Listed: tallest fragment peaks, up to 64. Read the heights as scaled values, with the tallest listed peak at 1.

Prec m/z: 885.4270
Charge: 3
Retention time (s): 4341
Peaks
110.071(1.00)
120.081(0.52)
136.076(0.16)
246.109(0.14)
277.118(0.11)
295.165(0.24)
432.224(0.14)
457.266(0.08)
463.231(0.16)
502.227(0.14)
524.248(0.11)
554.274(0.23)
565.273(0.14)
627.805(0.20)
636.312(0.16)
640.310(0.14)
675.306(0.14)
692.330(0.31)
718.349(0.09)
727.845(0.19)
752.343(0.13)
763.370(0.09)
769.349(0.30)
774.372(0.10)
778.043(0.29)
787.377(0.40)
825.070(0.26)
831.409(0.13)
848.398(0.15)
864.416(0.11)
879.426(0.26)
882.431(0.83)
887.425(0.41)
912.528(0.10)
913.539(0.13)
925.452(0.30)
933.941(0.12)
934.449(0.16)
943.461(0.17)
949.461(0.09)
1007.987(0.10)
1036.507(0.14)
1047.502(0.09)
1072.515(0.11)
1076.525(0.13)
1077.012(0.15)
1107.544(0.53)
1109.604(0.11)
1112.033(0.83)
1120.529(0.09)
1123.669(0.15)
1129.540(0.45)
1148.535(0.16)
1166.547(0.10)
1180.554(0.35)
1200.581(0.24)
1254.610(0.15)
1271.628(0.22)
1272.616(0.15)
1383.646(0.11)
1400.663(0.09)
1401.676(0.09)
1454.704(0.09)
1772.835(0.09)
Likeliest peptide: SGTIGSHELPGAFEAAGFHLNEHLY (99%)
Modified residues: none
Molecular formula: C120H172N32O37
Error: +1.2 ppm
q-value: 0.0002
Taxon: Mus musculus
Neutral mass: 2653.259 Da
What each peak is:
H immonium: 110.07
b9: 882.43
b22^2+: 1112.03
b12: 1107.54
F immonium: 120.08
y9: 1129.54
b23^2+: 1180.55
b14^2+: 692.33
y7: 925.45
b8: 769.35
prec-H2O^3+: 879.43
y10: 1200.58
y2: 295.17
b12^2+: 554.27
y11: 1271.63
b13^2+: 627.81
b15^2+: 727.85
y17^2+: 943.46
Y immonium: 136.08
y7^2+: 463.23
y21^2+: 1148.54
y17-H2O^2+: 934.45
y11^2+: 636.31
b13: 1254.61
PGAFE internal: 502.23
b7: 640.31
y9^2+: 565.27
b3: 246.11
y5: 675.31
y3: 432.22
b11: 1036.51
y19^2+: 1076.53
b19^2+: 933.94
b14: 1383.65
y8: 1072.52
FE internal: 277.12
b9-H2O: 864.42
y13^2+: 774.37
y18^2+: 1007.99
y12 isotope: 1401.68
b21^2+: 1047.50
b16^2+: 763.37
y12: 1400.66
b15: 1454.70
y16: 1772.84

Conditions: The origin of the sample is Mus musculus. Conditions of this sample: material: primary myoblasts; genotype: floxed control (Tnf flox); time: 2 days differentiation; extract: cytoplasmic protein fraction. The peptides result from digestion with trypsin. The spectra come from Orbitrap Exploris 480, and fragmentation was by HCD.